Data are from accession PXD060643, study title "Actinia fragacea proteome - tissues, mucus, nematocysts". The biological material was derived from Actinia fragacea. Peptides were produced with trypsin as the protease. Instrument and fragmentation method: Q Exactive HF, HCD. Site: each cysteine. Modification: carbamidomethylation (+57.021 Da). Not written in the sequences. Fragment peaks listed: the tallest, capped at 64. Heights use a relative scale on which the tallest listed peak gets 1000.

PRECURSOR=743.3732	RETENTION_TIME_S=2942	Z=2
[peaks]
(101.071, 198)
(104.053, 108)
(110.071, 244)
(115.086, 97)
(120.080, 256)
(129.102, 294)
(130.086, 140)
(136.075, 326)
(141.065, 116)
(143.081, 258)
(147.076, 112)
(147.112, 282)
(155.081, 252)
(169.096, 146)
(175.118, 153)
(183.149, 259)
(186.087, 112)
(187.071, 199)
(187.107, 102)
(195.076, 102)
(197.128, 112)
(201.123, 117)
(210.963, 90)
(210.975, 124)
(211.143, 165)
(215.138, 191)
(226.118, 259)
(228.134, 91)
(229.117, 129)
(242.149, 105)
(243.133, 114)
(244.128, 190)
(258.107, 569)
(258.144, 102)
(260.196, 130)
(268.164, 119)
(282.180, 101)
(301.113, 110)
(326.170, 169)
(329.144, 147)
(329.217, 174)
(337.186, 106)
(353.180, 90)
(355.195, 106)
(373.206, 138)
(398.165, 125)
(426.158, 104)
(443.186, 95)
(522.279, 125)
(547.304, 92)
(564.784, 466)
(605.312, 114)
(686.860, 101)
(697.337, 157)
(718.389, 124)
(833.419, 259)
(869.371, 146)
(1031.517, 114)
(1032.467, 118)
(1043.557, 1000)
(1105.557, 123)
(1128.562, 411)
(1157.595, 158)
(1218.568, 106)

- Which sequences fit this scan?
  AADANPIDIEELSK (near certain, 99%)

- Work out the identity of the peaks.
  147.112: y1
605.312: y5
718.389: y6
833.419: y7
1043.557: y9
522.279: y9²⁺
1157.595: y10
143.081: b2
258.107: b3
329.144: b4
443.186: b5
129.102: y1-H2O
130.086: y1-NH3
329.217: y3-H2O
426.158: b5-NH3
115.086: a2
301.113: int. DAN
326.170: int. PID
398.165: int. DANP
697.337: int. PIDIEE